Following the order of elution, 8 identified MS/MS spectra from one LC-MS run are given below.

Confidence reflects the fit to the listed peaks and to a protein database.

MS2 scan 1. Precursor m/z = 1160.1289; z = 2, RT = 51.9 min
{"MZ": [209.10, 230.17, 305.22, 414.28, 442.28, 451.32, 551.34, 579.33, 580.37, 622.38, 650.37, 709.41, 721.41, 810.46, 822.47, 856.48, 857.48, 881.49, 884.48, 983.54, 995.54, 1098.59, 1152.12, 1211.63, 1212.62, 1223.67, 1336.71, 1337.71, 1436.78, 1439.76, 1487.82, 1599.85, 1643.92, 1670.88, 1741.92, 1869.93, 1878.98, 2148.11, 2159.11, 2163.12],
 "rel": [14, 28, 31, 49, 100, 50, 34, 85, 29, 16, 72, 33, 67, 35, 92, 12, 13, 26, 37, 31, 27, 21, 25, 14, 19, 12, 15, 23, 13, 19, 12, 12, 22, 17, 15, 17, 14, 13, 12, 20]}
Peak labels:
451.32: y1 +K[TMTpro]
580.37: y2 +E
709.41: y3 +E
810.46: y4 +T
881.49: y5 +A
995.54: y6 +N
1336.71: y9 +NNL
442.28: b1 +[TMTpro]-H
579.33: b2 +H
650.37: b3 +A
721.41: b4 +A
884.48: b5 +Y
983.54: b6 +V
1211.63: b8 +NN
414.28: a1
551.34: a2
622.38: a3
856.48: a5
209.10: int(HA)
305.22: cleaved tag
857.48: a5 13C
1212.62: b8 13C
1337.71: y9 13C
Best hit: [TMTpro]-HHAAYVNNLNATEEK[TMTpro] [almost certain]
Modified residues: a TMTpro tag on the N-terminus and a TMTpro tag on K15
Chemical formula: C89[13C]14H161N25[15N]4O31

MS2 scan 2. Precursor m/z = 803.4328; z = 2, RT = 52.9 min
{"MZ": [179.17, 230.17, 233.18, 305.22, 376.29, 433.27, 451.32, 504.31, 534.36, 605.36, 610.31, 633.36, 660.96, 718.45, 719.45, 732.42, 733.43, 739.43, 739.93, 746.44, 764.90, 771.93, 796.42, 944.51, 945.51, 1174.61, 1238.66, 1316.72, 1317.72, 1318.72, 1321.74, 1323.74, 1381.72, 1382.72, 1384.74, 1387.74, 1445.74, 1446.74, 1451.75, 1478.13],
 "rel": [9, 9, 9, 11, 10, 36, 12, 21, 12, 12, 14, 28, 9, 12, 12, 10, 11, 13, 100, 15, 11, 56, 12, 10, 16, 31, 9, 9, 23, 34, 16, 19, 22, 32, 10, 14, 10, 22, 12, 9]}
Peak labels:
451.32: y1 +K[TMTpro]
433.27: b1 +[TMTpro]-Q
504.31: b2 +A
633.36: b3 +E
746.44: b4 +I
534.36: y2-CH4SO
796.42: y4-CH4SO
944.51: b6-CH4SO
605.36: a3
718.45: a4
305.22: cleaved tag
Best hit: [TMTpro]-QAEIM[Oxidation]DM[Oxidation]K[TMTpro] [almost certain]
Modified residues: a TMTpro tag on the N-terminus, oxidation on M5, oxidation on M7 and a TMTpro tag on K8
Chemical formula: C55[13C]14H118N12[15N]4O22S2

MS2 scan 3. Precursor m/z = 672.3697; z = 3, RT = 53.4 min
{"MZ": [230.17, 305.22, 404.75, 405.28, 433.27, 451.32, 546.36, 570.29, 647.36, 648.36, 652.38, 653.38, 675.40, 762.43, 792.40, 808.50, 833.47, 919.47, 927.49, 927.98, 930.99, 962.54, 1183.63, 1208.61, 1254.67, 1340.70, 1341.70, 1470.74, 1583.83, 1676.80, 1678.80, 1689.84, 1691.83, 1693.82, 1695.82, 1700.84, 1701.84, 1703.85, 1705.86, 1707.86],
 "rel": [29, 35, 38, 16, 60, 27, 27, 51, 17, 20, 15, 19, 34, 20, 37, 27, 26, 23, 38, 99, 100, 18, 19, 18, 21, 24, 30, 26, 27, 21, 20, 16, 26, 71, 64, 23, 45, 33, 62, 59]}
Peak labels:
451.32: y1 +K[TMTpro]
808.50: y4 +SNR
404.75: y4++
1340.70: y9
433.27: b1 +[TMTpro]-Q
546.36: b2 +L
675.40: b3 +E
762.43: b4 +S
833.47: b5 +A
405.28: a1
305.22: cleaved tag
1341.70: y9 13C
Best hit: [TMTpro]-QLESAQMDSNRK[TMTpro] [almost certain]
Modified residues: a TMTpro tag on the N-terminus and a TMTpro tag on K12
Chemical formula: C71[13C]14H145N21[15N]4O28S

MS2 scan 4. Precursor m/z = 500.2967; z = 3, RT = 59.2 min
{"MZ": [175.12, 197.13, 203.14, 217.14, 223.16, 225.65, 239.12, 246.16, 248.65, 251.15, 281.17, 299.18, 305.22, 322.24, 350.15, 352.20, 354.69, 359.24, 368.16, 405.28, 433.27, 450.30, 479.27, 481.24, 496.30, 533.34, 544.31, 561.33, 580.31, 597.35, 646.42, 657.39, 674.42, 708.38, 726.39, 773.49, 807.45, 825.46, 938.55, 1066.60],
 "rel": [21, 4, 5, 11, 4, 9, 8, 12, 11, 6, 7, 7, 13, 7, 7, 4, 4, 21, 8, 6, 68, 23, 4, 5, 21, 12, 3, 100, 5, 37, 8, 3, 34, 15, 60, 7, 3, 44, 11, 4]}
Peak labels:
175.12: y1 +R
246.16: y2 +A
359.24: y3 +L
496.30: y4 +H
248.65: y4++
597.35: y5 +T
299.18: y5++
726.39: y6 +E
825.46: y7 +V
938.55: y8 +L
1066.60: y9 +Q
433.27: b1 +[TMTpro]-Q
561.33: b2 +Q
674.42: b3 +L
773.49: b4 +V
479.27: y4-NH3
708.38: y6-H2O
354.69: y6-H2O++
807.45: y7-H2O
544.31: b2-NH3
657.39: b3-NH3
405.28: a1
533.34: a2
646.42: a3
223.16: int(HL-CO)
239.12: int(TH)
251.15: int(HL)
350.15: int(ETH-H2O)
352.20: int(THL)
368.16: int(ETH)
481.24: int(ETHL)
305.22: cleaved tag
Best hit: [TMTpro]-QQLVETHLAR [almost certain]
Modified residues: a TMTpro tag on the N-terminus
Chemical formula: C59[13C]7H112N18[15N]2O19

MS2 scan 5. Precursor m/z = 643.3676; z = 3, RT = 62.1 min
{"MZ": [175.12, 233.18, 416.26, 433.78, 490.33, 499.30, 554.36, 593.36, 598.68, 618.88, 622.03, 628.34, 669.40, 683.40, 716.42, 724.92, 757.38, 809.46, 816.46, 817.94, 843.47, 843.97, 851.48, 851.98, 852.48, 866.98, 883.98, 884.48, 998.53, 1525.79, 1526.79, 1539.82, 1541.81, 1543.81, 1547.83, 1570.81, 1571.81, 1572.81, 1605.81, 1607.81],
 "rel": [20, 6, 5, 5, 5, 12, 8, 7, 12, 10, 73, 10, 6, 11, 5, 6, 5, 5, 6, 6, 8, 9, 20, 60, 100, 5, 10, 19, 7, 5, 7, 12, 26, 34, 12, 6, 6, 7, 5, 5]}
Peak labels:
175.12: y1 +R
416.26: y3 +LQ
433.78: b2++ +[TMTpro]-EK[TMTpro]
490.33: b3++ +L
554.36: b4++ +Q
618.88: b5++ +E
683.40: b6++ +E
499.30: y4-CH4SO
628.34: y5-CH4SO
757.38: y6-CH4SO
998.53: y8-CH4SO
622.03: precursor-CH4SO+++
Best hit: [TMTpro]-EK[TMTpro]LQEEM[Oxidation]LQR [highly likely]
Modified residues: a TMTpro tag on the N-terminus, a TMTpro tag on K2 and oxidation on M7
Chemical formula: C70[13C]14H144N18[15N]4O26S

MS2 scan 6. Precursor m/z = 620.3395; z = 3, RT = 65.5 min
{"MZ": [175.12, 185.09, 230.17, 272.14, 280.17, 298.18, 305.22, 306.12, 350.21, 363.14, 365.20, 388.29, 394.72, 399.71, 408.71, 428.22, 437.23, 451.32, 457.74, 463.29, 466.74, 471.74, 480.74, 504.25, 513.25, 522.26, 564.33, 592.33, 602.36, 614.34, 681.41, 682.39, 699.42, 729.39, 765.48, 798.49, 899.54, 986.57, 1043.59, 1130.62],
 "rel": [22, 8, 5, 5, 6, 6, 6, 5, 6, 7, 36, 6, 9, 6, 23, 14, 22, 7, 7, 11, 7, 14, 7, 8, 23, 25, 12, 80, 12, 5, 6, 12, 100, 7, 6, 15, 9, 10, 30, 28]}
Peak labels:
175.12: y1 +R
602.36: y5
699.42: y6 +P
350.21: y6++
798.49: y7 +V
899.54: y8 +T
986.57: y9 +S
1043.59: y10 +G
1130.62: y11 +S
463.29: b2 +[TMTpro]-GT
592.33: b3 +E
729.39: b4 +H
365.20: b4++
408.71: b5++ +S
437.23: b6++ +G
480.74: b7++ +S
272.14: y2-NH3
681.41: y6-H2O
682.39: y6-NH3
399.71: b5-H2O++
428.22: b6-H2O++
471.74: b7-H2O++
522.26: b8-H2O++
564.33: a3
614.34: precursor-H2O+++
185.09: int(PS)
280.17: int(TVP-H2O)
298.18: int(TVP)
305.22: cleaved tag
Best hit: [TMTpro]-GTEHSGSTVPSILNR [almost certain]
Modified residues: a TMTpro tag on the N-terminus
Chemical formula: C72[13C]7H132N22[15N]2O27

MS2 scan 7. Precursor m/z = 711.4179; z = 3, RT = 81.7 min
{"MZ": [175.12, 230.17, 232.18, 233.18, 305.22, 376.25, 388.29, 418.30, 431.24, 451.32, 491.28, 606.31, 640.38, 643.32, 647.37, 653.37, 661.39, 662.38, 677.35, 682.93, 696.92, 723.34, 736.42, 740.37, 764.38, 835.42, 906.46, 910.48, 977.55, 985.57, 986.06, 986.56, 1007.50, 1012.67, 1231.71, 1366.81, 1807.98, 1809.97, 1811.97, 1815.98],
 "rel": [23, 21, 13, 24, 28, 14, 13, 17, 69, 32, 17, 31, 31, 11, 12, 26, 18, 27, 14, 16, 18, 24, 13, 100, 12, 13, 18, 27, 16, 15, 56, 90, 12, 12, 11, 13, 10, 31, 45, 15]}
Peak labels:
451.32: y1 +K[TMTpro]
1012.67: y3 +EK[TMTpro]
376.25: b1 +[TMTpro]-A
491.28: b2 +D
606.31: b3 +D
677.35: b4 +A
764.38: b5 +S
835.42: b6 +A
906.46: b7 +A
1007.50: b8 +T
305.22: cleaved tag
Best hit: [TMTpro]-ADDASAATIEK[TMTpro]K[TMTpro] [almost certain]
Modified residues: a TMTpro tag on the N-terminus, a TMTpro tag on K11 and a TMTpro tag on K12
Chemical formula: C74[13C]21H161N17[15N]6O30

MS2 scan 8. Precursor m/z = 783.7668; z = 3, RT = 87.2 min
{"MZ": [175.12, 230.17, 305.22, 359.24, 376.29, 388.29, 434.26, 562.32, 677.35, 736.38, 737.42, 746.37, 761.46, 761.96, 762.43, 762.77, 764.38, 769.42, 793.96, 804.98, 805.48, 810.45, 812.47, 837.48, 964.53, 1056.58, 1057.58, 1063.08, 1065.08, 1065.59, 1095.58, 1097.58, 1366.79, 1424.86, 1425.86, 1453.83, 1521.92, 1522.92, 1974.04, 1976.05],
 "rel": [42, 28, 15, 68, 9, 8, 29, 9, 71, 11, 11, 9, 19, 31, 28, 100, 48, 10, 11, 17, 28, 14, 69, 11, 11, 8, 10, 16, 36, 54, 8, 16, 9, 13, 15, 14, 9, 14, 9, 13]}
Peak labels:
175.12: y1 +R
359.24: y3 +AI
812.47: y8
434.26: b1 +[TMTpro]-E
562.32: b2 +Q
677.35: b3 +D
764.38: b4 +S
769.42: b8++
1424.86: y11-CH4SO
1521.92: y12-CH4SO
746.37: b4-H2O
736.38: a4
762.43: precursor-CH4SO+++
305.22: cleaved tag
1425.86: y11-CH4SO 13C
1522.92: y12-CH4SO 13C
Best hit: [TMTpro]-EQDSPPM[Oxidation]K[TMTpro]PGALDAIR [highly likely]
Modified residues: a TMTpro tag on the N-terminus, oxidation on M7 and a TMTpro tag on K8
Chemical formula: C89[13C]14H171N23[15N]4O32S

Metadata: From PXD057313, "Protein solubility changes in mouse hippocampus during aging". Biological source: Mus musculus. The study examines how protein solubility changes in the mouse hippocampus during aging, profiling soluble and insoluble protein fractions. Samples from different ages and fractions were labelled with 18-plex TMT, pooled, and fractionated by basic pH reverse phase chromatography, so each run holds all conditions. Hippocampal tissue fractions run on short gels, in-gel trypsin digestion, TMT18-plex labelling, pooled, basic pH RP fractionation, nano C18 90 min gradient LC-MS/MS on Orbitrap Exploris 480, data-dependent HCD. Recorded for this sample: run type: fraction series; material: hippocampus; fraction: 40. Cleaved with trypsin. MS/MS on Orbitrap Exploris 480, fragmentation by HCD.